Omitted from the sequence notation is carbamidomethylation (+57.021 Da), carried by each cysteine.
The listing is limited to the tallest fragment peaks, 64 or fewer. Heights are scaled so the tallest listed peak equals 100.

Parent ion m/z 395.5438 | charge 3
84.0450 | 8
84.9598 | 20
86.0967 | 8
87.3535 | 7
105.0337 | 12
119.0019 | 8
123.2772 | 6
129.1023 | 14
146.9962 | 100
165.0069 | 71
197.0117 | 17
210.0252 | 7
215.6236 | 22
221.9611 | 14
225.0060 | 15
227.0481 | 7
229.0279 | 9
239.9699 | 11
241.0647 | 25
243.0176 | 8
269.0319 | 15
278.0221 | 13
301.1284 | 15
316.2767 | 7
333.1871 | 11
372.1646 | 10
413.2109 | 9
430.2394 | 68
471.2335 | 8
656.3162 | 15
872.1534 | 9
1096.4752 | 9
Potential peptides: {"YHAVQGVPGTR": "99%"}
Modified residues: none
Elemental formula: C52H81N17O15
Calculated mass: 1183.6098 Da
Mass error: -0.2 ppm
Explained intensity: 29%
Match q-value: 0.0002
Neutral mass: 1183.610 Da
Peak annotations:
84.0450 | 8 Q-NH3 immonium
84.9598 | 20 unknown
86.0967 | 8 unknown
87.3535 | 7 unknown
105.0337 | 12 unknown
119.0019 | 8 unknown
123.2772 | 6 unknown
129.1023 | 14 unknown
146.9962 | 100 unknown
165.0069 | 71 unknown
197.0117 | 17 unknown
210.0252 | 7 unknown
215.6236 | 22 y4²⁺
221.9611 | 14 unknown
225.0060 | 15 unknown
227.0481 | 7 unknown
229.0279 | 9 unknown
239.9699 | 11 unknown
241.0647 | 25 unknown
243.0176 | 8 unknown
269.0319 | 15 unknown
278.0221 | 13 unknown
301.1284 | 15 b2
316.2767 | 7 unknown
333.1871 | 11 y3
372.1646 | 10 b3
413.2109 | 9 y4-NH3
430.2394 | 68 y4
471.2335 | 8 b4
656.3162 | 15 b6
872.1534 | 9 unknown
1096.4752 | 9 unknown

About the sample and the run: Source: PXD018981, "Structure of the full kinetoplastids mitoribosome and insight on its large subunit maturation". Species in the dataset: Leishmania tarentolae and Trypanosoma cruzi cruzi. The digestion used trypsin. MS used: Q Exactive.